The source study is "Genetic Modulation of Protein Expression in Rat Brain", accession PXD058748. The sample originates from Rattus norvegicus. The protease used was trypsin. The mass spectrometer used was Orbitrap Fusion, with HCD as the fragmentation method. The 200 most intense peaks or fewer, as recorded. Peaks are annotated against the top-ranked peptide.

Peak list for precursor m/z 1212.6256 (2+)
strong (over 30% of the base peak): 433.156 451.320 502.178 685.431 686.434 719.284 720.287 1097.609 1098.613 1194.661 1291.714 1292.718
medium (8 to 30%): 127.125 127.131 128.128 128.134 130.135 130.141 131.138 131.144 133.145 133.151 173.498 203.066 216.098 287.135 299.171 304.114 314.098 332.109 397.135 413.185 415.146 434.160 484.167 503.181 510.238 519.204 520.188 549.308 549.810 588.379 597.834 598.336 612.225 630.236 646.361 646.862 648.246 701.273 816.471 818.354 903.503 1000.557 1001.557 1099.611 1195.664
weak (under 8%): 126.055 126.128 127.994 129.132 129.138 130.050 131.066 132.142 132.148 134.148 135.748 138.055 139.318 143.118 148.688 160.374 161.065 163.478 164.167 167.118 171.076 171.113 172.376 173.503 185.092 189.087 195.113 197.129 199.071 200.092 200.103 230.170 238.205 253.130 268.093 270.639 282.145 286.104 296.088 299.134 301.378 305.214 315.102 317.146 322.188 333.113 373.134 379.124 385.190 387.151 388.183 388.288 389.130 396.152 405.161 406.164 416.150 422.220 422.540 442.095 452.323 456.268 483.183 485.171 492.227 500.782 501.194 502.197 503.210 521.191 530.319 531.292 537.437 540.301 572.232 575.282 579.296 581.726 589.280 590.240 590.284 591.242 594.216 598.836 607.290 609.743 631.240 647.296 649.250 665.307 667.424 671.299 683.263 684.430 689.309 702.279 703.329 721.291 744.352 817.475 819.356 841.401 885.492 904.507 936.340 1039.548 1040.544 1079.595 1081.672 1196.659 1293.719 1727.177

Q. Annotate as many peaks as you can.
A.
451.32	y(1)
588.38	y(2)
685.43	y(3)
816.47	y(4)
903.50	y(5)
1000.56	y(6)
1097.61	y(7)
1194.66	y(8)
1291.71	y(9)
332.11	b(3)
433.16	b(4)
520.19	b(5)
648.25	b(6)
719.28	b(7)
818.35	b(8)
667.42	y(3)-H2O
885.49	y(5)-H2O
1079.60	y(7)-H2O
199.07	b(2)-H2O
314.10	b(3)-H2O
415.15	b(4)-H2O
502.18	b(5)-H2O
630.24	b(6)-H2O
701.27	b(7)-H2O
189.09	a(2)
304.11	a(3)
405.16	a(4)
143.12	internal-AV-CO
167.12	internal-PP-CO
171.11	internal-AV
185.09	internal-PS
195.11	internal-PP
200.10	internal-QA
203.07	internal-SD
216.10	internal-SQ
282.15	internal-PPS
287.14	internal-SQA
299.13	internal-TSQ-H2O
299.17	internal-QAV
317.15	internal-TSQ
388.18	internal-TSQA
413.19	internal-PPSM
510.24	internal-PPPSM
607.29	internal-PPPPSM
647.30	internal-PPSMPH
305.21	intact tag
126.13	reporter
127.13	reporter
127.13	reporter
128.13	reporter
128.13	reporter
129.13	reporter
129.14	reporter
130.14	reporter
130.14	reporter
131.14	reporter
131.14	reporter
132.14	reporter
132.15	reporter
133.15	reporter
133.15	reporter
134.15	reporter
315.10	b(3)-H2O isotope
333.11	b(3) isotope
416.15	b(4)-H2O isotope
434.16	b(4) isotope
452.32	y(1) isotope
503.18	b(5)-H2O isotope
521.19	b(5) isotope
631.24	b(6)-H2O isotope
649.25	b(6) isotope
686.43	y(3) isotope
702.28	b(7)-H2O isotope
720.29	b(7) isotope
721.29	b(7) 2nd isotope
817.48	y(4) isotope
819.36	b(8) isotope
904.51	y(5) isotope
1001.56	y(6) isotope
1098.61	y(7) isotope
1099.61	y(7) 2nd isotope
1195.66	y(8) isotope
1196.66	y(8) 2nd isotope
1292.72	y(9) isotope
1293.72	y(9) 2nd isotope

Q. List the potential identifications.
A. (ac)-SSDTSQAVITTPPPPSMPHK(tmtpro), probability 0.99

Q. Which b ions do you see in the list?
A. b3, b4, b5, b6, b7 and b8.